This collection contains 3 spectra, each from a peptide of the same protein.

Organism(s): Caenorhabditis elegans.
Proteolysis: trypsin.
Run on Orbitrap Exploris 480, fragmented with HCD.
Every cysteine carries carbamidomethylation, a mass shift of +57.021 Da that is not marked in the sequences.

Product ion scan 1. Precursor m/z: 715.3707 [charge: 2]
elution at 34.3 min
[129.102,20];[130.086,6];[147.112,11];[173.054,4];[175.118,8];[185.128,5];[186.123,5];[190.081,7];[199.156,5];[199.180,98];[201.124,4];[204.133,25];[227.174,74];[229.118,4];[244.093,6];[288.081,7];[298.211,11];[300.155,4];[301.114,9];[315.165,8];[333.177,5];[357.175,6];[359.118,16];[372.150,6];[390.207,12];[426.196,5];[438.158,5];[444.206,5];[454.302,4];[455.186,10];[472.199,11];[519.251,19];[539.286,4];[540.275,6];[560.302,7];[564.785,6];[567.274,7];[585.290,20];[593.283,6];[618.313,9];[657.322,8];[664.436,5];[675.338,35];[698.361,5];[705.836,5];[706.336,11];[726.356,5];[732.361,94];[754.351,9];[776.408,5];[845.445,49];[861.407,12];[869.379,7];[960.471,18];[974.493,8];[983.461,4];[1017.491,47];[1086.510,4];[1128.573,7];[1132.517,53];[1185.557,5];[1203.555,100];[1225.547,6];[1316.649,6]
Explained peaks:
  175.118 y1 +R
  390.207 y3 +TN
  519.251 y4 +E
  618.313 y5 +V
  675.338 y6 +G
  732.361 y7 +G
  845.445 y8 +L
  960.471 y9 +D
  1017.491 y10 +G
  1132.517 y11 +D
  1203.555 y12 +A
  1316.649 y13 +L
  227.174 b2 +LL
  298.211 b3 +A
  585.290 b6 +DGD
  657.322 y6-H2O
  567.274 b6-H2O
  199.180 a2
  173.054 internal DG
  185.128 internal LA
  201.124 internal DL-CO
  229.118 internal DL
  244.093 internal ADG
  288.081 internal DGD
  300.155 internal LAD
  357.175 internal LADG
  359.118 internal ADGD
  444.206 internal VETN
Putative peptide: LLADGDLGGVETNR
Assignment confidence: high

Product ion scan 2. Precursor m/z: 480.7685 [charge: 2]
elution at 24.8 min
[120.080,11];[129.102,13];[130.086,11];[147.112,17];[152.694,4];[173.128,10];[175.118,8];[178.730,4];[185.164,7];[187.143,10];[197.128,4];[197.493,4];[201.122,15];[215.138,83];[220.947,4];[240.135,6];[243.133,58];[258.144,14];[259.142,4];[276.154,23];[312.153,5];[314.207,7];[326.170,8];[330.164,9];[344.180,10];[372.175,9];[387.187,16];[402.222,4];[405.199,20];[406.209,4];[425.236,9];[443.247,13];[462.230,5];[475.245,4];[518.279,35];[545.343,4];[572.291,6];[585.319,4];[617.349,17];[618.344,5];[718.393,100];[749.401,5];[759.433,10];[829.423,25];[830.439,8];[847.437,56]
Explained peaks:
  147.112 y1 +K
  276.154 y2 +E
  405.199 y3 +E
  518.279 y4 +L
  617.349 y5 +V
  718.393 y6 +T
  847.437 y7 +E
  243.133 b2 +IE
  344.180 b3 +T
  443.247 b4 +V
  129.102 y1-H2O
  130.086 y1-NH3
  258.144 y2-H2O
  387.187 y3-H2O
  829.423 y7-H2O
  326.170 b3-H2O
  425.236 b4-H2O
  215.138 a2
  173.128 internal TV-CO
  201.122 internal TV
  312.153 internal ETV-H2O
  314.207 internal TVL
  330.164 internal ETV
  372.175 internal LEE
Putative peptide: IETVLEEK
Assignment confidence: fairly high

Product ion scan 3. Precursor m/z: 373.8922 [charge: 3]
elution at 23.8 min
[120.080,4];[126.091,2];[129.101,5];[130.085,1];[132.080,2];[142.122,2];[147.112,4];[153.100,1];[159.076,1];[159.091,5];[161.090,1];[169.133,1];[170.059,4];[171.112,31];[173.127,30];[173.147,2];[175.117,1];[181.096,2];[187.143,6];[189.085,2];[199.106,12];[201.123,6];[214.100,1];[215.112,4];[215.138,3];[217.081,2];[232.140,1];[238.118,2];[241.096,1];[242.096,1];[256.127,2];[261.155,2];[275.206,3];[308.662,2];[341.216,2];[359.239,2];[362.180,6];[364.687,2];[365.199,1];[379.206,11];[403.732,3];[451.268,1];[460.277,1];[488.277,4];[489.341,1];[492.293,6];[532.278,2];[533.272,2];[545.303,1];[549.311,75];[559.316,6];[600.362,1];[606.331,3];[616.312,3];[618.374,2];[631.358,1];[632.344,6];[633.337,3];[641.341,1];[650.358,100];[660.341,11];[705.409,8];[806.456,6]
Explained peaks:
  147.112 y1 +K
  275.206 y2 +K
  489.341 y4 +TL
  618.374 y5 +E
  705.409 y6 +S
  806.456 y7 +T
  403.732 y7(2+)
  460.277 y8(2+) +L
  201.123 b2 +SL
  129.101 y1-H2O
  130.085 y1-NH3
  600.362 y5-H2O
  451.268 y8-H2O(2+)
  173.127 a2
Putative peptide: SLLTSETLKK
Assignment confidence: high

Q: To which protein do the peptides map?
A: Claspin (clsp-1, O17838).

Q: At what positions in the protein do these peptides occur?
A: SLLTSETLKK (134-143), IETVLEEK (407-414), LLADGDLGGVETNR (565-578).

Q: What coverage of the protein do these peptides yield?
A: Together they cover 32 out of 752 residues (4%).